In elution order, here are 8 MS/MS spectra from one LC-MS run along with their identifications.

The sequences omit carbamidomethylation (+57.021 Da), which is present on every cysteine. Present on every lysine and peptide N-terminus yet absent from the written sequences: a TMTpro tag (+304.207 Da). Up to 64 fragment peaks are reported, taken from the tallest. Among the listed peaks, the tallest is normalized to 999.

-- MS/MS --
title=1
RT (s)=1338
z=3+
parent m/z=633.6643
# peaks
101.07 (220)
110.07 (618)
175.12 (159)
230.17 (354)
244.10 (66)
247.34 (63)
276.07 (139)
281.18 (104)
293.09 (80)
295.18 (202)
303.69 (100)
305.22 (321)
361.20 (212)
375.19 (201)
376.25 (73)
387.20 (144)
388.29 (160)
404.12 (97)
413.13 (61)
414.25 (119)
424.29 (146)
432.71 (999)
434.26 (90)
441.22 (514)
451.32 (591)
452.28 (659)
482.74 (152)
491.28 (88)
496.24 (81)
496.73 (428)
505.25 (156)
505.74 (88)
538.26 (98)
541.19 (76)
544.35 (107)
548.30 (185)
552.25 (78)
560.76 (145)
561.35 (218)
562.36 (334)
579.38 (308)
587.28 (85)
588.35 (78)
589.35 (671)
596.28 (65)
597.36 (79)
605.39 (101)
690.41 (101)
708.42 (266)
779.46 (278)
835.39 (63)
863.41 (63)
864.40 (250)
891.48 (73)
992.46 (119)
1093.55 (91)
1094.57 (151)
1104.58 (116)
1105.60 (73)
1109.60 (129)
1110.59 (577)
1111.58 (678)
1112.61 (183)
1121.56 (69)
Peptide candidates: {"FHCDQQAEQK": "99%"}
Modified residues: only the fixed ones | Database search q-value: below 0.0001 | Neutral mass: 1897.971 Da
Marked peaks: b4^2 (432.71), b2 (589.35), b1 (452.28), immonium H (110.07), y1 (451.32), b5^2 (496.73), y2-17 (562.36), cleaved tag (305.22), y2 (579.38), y4 (779.46), y3 (708.42), b4 (864.40), immonium Q (101.07), a2 (561.35), b2^2 (295.18), b3^2 (375.19), a1 (424.29), b6^2 (560.76), CD internal (276.07), b5 (992.46), y3-18 (690.41), CDQ internal (404.12), b7-18^2 (587.28), b6-17^2 (552.25), DQ internal (244.10), b7^2 (596.28), HCD internal (413.13)

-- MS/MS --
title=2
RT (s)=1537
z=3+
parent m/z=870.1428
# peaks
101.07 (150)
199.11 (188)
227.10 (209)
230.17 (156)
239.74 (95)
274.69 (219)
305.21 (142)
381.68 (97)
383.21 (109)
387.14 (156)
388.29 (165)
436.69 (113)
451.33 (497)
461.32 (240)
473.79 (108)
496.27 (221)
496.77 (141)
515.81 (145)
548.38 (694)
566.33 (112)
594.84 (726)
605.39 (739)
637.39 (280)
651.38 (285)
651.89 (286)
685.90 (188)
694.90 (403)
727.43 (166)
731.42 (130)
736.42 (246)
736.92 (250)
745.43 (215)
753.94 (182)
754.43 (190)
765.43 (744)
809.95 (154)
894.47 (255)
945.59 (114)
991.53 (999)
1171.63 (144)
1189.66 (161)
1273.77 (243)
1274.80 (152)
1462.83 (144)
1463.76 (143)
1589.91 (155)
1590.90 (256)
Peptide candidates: {"RPSVTQGTGLSTQPECGPK": "99%"}
Modified residues: only the fixed ones | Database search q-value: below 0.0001 | Neutral mass: 2607.407 Da
Marked peaks: y6 (991.53), y4 (765.43), y3 (605.39), b9^2 (594.84), y2 (548.38), y1 (451.33), b11^2 (694.90), b10^2+i (651.89), b10^2 (651.38), y5 (894.47), b12-17^2 (736.92), b12-18^2 (736.42), b1 (461.32), y6^2 (496.27), y2^2 (274.69), b12^2 (745.43), PE internal (227.10), PE-28 internal (199.11), b11-18^2 (685.90), b4-17 (727.43), PEC internal (387.14), immonium Q (101.07), b7^2 (515.81), b9-17 (1171.63), cleaved tag (305.21), b8^2 (566.33)

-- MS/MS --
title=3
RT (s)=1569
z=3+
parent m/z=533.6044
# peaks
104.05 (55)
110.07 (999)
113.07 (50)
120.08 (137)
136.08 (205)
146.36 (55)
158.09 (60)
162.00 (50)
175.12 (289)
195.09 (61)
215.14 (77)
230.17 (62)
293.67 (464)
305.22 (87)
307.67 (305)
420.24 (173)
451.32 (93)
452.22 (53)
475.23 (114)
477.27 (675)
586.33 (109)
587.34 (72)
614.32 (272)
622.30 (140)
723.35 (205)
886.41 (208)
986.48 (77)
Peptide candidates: {"DGHVYTFGQDR": "99%"}
Modified residues: only the fixed ones | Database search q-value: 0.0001 | Neutral mass: 1597.791 Da
Marked peaks: immonium H (110.07), b2 (477.27), b3^2 (307.67), y1 (175.12), b3 (614.32), y7 (886.41), immonium Y (136.08), y6 (723.35), b1 (420.24), y5 (622.30), immonium F (120.08), y4 (475.23), a3 (586.33), cleaved tag (305.22), GH internal (195.09), y1-17 (158.09)

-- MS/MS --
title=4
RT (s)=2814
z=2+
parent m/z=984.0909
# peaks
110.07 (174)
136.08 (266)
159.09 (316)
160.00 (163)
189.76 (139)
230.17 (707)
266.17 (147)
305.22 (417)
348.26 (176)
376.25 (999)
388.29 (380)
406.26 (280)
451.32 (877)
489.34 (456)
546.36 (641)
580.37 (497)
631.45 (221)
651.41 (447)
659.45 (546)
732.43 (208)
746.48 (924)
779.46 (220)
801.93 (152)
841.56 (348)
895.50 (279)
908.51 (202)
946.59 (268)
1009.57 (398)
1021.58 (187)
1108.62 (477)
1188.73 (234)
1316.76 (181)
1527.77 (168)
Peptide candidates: {"ALGISISLEQAEK": "99%"}
Modified residues: only the fixed ones | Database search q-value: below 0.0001 | Neutral mass: 1966.167 Da
Marked peaks: b1 (376.25), b5 (746.48), y1 (451.32), b3 (546.36), b4 (659.45), y2 (580.37), y7 (1108.62), b2 (489.34), y3 (651.41), cleaved tag (305.22), b6-18 (841.56), b7 (946.59), b9 (1188.73), y4 (779.46), y5 (908.51), y6 (1021.58), b10 (1316.76), a1 (348.26)

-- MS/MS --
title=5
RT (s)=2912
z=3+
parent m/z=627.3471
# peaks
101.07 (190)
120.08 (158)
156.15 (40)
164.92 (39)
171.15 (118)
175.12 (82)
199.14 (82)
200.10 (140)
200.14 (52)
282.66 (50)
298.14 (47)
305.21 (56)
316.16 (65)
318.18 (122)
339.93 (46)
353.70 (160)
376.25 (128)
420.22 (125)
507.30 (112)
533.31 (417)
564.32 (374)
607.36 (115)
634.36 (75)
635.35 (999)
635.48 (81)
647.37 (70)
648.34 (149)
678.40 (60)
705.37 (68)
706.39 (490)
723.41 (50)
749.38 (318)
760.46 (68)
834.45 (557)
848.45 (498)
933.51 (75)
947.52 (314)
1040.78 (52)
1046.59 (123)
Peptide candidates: {"AMGAAQVVVTDLSASR": "99%"}
Modified residues: only the fixed ones | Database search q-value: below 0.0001 | Neutral mass: 1879.019 Da
Marked peaks: b4 (635.35), b6 (834.45), y8 (848.45), b5 (706.39), y5 (533.31), b3 (564.32), y7 (749.38), y9 (947.52), immonium Q (101.07), y6 (648.34), AQ internal (200.10), b1 (376.25), y4 (420.22), y10 (1046.59), VV-28 internal (171.15), a4 (607.36), b2 (507.30), VV internal (199.14), y1 (175.12), b7 (933.51), y6-17^2 (316.16), cleaved tag (305.21)

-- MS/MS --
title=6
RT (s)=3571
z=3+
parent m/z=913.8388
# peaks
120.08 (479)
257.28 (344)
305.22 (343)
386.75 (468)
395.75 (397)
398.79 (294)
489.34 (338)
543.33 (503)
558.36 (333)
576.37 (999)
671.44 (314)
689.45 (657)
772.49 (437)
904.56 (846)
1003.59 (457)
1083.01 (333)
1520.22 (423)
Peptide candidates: {"ALSITNVLFYNEDLAEVASLPR": "90%"}
Modified residues: only the fixed ones | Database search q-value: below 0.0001 | Neutral mass: 2738.495 Da
Marked peaks: b3 (576.37), b6 (904.56), b4 (689.45), y5 (543.33), immonium F (120.08), b7 (1003.59), b5-18 (772.49), cleaved tag (305.22), b2 (489.34), b3-18 (558.36), b4-18 (671.44)

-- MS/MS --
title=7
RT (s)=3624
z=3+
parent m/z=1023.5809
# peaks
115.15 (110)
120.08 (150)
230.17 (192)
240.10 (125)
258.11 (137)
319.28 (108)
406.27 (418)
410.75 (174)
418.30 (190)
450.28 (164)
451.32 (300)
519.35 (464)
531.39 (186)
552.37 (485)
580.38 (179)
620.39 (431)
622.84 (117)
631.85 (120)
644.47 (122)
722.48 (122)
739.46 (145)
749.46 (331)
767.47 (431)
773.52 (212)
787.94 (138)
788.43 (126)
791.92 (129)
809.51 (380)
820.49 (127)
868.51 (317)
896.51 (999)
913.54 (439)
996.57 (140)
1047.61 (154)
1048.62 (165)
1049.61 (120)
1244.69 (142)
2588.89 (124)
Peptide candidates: {"LLLESGEESLQAMALEQISAVTK": "90%"}
Modified residues: only the fixed ones | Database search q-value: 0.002 | Neutral mass: 3067.721 Da
Marked peaks: y2 (552.37), y5 (809.51), y1 (451.32), b4 (773.52), b1 (418.30), b2 (531.39), b9-18 (1244.69), b3 (644.47), y4 (722.48)

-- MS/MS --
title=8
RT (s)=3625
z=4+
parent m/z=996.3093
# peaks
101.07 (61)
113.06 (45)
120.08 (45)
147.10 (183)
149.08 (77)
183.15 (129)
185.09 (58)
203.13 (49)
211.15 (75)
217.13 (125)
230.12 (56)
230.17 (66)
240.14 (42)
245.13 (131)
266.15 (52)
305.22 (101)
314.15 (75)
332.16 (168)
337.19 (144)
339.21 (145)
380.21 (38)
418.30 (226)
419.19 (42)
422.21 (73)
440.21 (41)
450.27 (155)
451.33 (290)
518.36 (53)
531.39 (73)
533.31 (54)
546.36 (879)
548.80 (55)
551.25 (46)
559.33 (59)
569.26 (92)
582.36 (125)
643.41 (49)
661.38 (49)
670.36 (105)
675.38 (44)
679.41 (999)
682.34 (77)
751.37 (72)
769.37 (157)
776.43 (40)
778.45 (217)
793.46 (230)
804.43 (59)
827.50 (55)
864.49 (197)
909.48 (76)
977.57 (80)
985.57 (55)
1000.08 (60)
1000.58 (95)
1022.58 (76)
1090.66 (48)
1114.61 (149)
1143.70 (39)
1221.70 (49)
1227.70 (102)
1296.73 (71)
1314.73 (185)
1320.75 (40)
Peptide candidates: {"LQPPSGTELSPFSPIQPPAAITQVMLLANPMK": "99%"}
Modified residues: only the fixed ones | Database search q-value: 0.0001 | Neutral mass: 3981.208 Da
Marked peaks: y3 (679.41), b2 (546.36), y1 (451.33), y4 (793.46), b1 (418.30), y5 (864.49), b10 (1314.73), SPF internal (332.16), PPAAI internal (450.27), b8 (1114.61), PIQ internal (339.21), PPAA internal (337.19), PF internal (245.13), PI-28 internal (183.15), y2 (582.36), PF-28 internal (217.13), PFSPIQ internal (670.36), b9 (1227.70), cleaved tag (305.22), y16^2+i (1000.58), PPSGTE internal (569.26), y6 (977.57), SPF-18 internal (314.15), PI internal (211.15), b10-18 (1296.73), immonium Q (101.07), y16^2 (1000.08), PS internal (185.09), TQ internal (230.12), b5 (827.50), b7 (985.57), PIQPP internal (533.31), a2 (518.36), PPA internal (266.15), b3 (643.41), y8 (1221.70), y7 (1090.66), immonium F (120.08), SPFS internal (419.19), PAA internal (240.14), PPSGT internal (440.21), y4-17 (776.43)

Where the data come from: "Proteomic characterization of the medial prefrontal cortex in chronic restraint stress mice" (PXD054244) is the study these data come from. Species of origin: Mus musculus. Experimental condition: material: medial prefrontal cortex. Proteins were cut into peptides with trypsin. Instrument of acquisition: Orbitrap Fusion Lumos.